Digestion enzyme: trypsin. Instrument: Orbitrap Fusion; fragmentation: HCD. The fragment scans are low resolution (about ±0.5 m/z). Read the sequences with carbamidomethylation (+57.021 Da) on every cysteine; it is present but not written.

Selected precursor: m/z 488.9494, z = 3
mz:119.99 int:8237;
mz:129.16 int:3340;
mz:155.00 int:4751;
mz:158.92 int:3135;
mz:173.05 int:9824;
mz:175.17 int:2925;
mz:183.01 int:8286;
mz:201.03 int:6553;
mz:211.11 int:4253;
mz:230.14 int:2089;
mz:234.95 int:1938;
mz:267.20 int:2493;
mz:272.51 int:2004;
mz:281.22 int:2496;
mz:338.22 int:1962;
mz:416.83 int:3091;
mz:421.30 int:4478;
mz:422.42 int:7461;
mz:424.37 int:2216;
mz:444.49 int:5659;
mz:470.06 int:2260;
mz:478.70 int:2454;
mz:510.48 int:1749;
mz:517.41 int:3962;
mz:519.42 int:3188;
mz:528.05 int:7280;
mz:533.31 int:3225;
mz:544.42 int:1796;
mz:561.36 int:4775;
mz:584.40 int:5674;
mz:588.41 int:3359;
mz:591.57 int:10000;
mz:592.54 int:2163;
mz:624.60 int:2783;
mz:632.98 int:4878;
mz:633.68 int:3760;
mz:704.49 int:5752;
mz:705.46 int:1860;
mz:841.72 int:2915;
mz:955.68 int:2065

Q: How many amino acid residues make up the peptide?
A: The peptide has 13 residues.

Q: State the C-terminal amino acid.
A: Arginine, symbol R.

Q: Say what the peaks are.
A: 175.17 y(1), 444.49 y(4), 591.57 y(5), 704.49 y(6), 841.72 y(7), 421.30 y(7)^2, 955.68 y(8), 478.70 y(8)^2, 528.05 y(9)^2, 584.40 y(10)^2, 632.98 y(11)^2, 422.42 y(11)^3, 201.03 b(2), 510.48 b(5), 173.05 a(2), 624.60 b(6) or y(11)-NH3^2, 119.99 immonium F, 592.54 y(5)+i, 705.46 y(6)+i

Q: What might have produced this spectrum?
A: AEPIVNHLFGLVR, 99%

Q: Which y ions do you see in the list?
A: y1, y4, y5, y6, y7, y8, y9, y10 and y11.

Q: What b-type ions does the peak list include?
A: b2 and b5.

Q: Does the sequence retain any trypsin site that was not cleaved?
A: Missed cleavages: none.

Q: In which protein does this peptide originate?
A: Malonyl-CoA synthase (KEC54_04375, A0AAX3WGX5), residues 2 to 14 (other genes whose proteins hold it: 2).